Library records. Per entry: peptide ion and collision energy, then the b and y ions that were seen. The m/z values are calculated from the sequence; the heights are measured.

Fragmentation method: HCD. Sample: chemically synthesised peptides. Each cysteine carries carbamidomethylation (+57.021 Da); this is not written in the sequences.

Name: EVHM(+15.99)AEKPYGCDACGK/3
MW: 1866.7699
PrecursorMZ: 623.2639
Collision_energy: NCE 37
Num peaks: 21
147.113 200 y1
204.134 427 y2
229.118 32 b2
364.165 508 y3
366.177 600 b3
435.202 484 y4
513.213 100 b4
514.202 350 y9^2
550.229 247 y5
578.250 125 y10^2
584.250 122 b5
678.290 106 y12^2
710.260 199 y6
713.292 127 b6
751.807 91 y13^2
752.813 30 b13^2
767.281 999 y7
930.344 568 y8
1027.397 971 y9
1155.492 77 y10
1355.572 45 y12

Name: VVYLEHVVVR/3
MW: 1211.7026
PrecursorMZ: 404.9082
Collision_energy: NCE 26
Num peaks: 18
175.119 82 y1
199.144 171 b2
274.187 46 y2
305.195 272 y5^2
362.207 5 b3
369.716 167 y6^2
373.256 155 y3
426.259 295 y7^2
472.324 224 y4
507.790 999 y8^2
557.324 223 y9^2
609.383 299 y5
738.426 429 y6
741.393 27 b6
840.461 16 b7
851.510 133 y7
939.530 3 b8
1014.573 11 y8

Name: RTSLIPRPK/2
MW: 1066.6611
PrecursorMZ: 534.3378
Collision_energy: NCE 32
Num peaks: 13
147.113 210 y1
244.166 287 y2
345.188 32 b3
412.759 999 b7^2
458.272 59 b4
461.285 148 b8^2
497.319 149 y4
571.356 287 b5
610.404 62 y5
668.409 23 b6
723.488 51 y6
810.520 142 y7
911.567 251 y8

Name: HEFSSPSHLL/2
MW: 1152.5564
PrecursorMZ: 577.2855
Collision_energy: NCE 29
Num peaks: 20
132.102 8 y1
245.186 68 y2
267.109 452 b2
343.151 4 b6^2
382.245 95 y3
386.667 7 b7^2
414.177 73 b3
455.196 999 b8^2
469.277 16 y4
501.209 28 b4
511.738 393 b9^2
566.330 114 y5
588.241 76 b5
653.362 45 y6
685.294 11 b6
740.394 65 y7
772.326 379 b7
887.462 252 y8
909.385 87 b8
1016.505 127 y9

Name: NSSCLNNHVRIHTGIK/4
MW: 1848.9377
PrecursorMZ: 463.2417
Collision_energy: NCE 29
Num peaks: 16
147.113 577 y1
202.082 167 b2
317.218 71 y3
412.759 180 y7^2
418.266 78 y4
430.246 641 y11^3
462.293 253 y8^2
467.941 480 y12^3
521.284 783 y13^3
530.822 245 y9^2
550.295 555 y14^3
579.306 494 y15^3
587.844 342 y10^2
644.865 848 y11^2
701.407 999 y12^2
781.423 357 y13^2

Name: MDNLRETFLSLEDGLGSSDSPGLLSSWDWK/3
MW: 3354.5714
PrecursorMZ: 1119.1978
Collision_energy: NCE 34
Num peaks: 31
147.113 260 y1
333.192 757 y2
361.118 136 b3
448.219 419 y3
594.806 266 y10^2
604.292 133 b10^2
630.303 140 b5
634.298 366 y4
638.322 144 y11^2
721.330 362 y5
808.362 999 y6
811.378 163 y15^2
811.380 163 b14^2
860.393 251 b7
921.446 685 y7
1007.461 559 b8
1091.552 424 y9
1120.546 882 b9
1188.605 948 y10
1207.578 548 b10
1275.637 339 y11
1320.662 426 b11
1390.664 280 y12
1449.704 263 b12
1477.696 174 y13
1564.728 468 y14
1564.731 468 b13
1621.749 631 y15
1621.753 631 b14
1734.833 190 y16
1734.837 190 b15

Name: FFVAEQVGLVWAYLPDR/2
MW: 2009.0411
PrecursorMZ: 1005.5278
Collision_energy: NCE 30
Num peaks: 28
175.119 411 y1
290.146 21 y2
295.144 974 b2
387.199 856 y3
394.213 396 b3
465.250 145 b4
500.283 429 y4
510.269 15 y8^2
594.292 116 b5
663.346 258 y5
722.351 129 b6
734.383 340 y6
821.419 78 b7
878.441 41 b8
920.462 678 y7
991.525 61 b9
1019.531 383 y8
1090.593 22 b10
1132.615 145 y9
1189.636 999 y10
1276.672 6 b11
1288.705 348 y11
1347.710 12 b12
1416.763 221 y12
1510.773 6 b13
1545.806 146 y13
1616.843 142 y14
1715.911 26 y15

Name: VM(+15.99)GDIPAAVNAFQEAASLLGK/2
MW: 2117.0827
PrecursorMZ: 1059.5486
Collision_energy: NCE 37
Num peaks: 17
147.113 481 y1
204.134 999 y2
247.111 324 b2
317.218 896 y3
419.159 667 b4
430.302 237 y4
517.334 861 y5
532.244 446 b5
588.372 466 y6
659.409 732 y7
700.333 228 b7
771.371 370 b8
788.451 413 y8
916.510 291 y9
1063.578 388 y10
1248.658 515 y12
1586.854 314 y16

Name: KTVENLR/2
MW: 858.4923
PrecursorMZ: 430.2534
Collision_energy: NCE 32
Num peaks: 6
175.119 267 y1
288.203 41 y2
402.246 198 y3
531.289 148 y4
630.357 563 y5
731.405 999 y6

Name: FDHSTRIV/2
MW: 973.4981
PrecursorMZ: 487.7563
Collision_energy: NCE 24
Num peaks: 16
118.086 11 y1
231.170 10 y2
263.103 40 b2
356.709 999 y6^2
372.675 71 b6^2
387.271 19 y3
400.162 146 b3
414.222 228 y7^2
429.217 162 b7^2
487.194 32 b4
575.351 316 y5
588.241 6 b5
712.410 104 y6
744.342 24 b6
827.437 21 y7
857.426 9 b7

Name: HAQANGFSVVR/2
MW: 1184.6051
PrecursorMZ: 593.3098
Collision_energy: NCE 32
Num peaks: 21
175.119 162 y1
209.103 999 b2
274.187 29 y2
337.162 93 b3
373.256 18 y3
407.186 8 b8^2
408.199 65 b4
460.288 53 y4
522.242 31 b5
524.780 4 y10^2
579.263 15 b6
607.356 32 y5
664.378 125 y6
726.332 24 b7
778.421 199 y7
813.364 21 b8
849.458 442 y8
912.432 29 b9
977.516 943 y9
1011.501 19 b10
1048.553 633 y10

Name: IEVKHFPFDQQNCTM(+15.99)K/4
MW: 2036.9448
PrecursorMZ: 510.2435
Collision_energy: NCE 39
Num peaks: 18
147.113 633 y1
243.134 999 b2
278.117 58 y4^2
294.148 477 y2
342.202 97 b3
377.716 82 b6^2
395.196 512 y3
499.777 112 b8^2
555.227 359 y4
557.290 516 b9^2
607.356 83 b5
621.319 123 b10^2
669.269 255 y5
685.349 70 b11^2
716.305 157 y11^2
754.425 470 b6
998.546 44 b8
1113.573 62 b9

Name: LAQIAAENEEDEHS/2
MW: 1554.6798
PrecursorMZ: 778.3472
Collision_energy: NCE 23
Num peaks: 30
185.128 111 b2
243.109 49 y2
313.187 999 b3
372.151 51 y3
426.271 355 b4
487.178 94 y4
494.678 4 y8^2
497.308 387 b5
530.197 12 y9^2
565.715 17 y10^2
568.345 173 b6
616.221 73 y5
622.257 32 y11^2
686.287 345 y12^2
697.388 95 b7
721.805 60 y13^2
725.826 32 b13^2
745.263 67 y6
811.431 20 b8
859.306 203 y7
940.473 20 b9
988.349 264 y8
1059.386 519 y9
1069.516 20 b10
1130.423 607 y10
1184.543 10 b11
1243.507 218 y11
1313.586 9 b12
1371.566 15 y12
1442.603 8 y13

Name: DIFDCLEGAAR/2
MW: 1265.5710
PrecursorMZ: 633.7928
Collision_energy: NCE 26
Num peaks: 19
175.119 68 y1
229.118 626 b2
246.156 97 y2
317.193 35 y3
374.215 442 y4
376.187 102 b3
388.690 190 y7^2
446.203 28 y8^2
491.214 110 b4
503.257 699 y5
519.737 615 y9^2
576.279 30 y10^2
616.341 376 y6
651.244 85 b5
764.328 55 b6
776.372 642 y7
891.399 783 y8
893.371 26 b7
1038.467 999 y9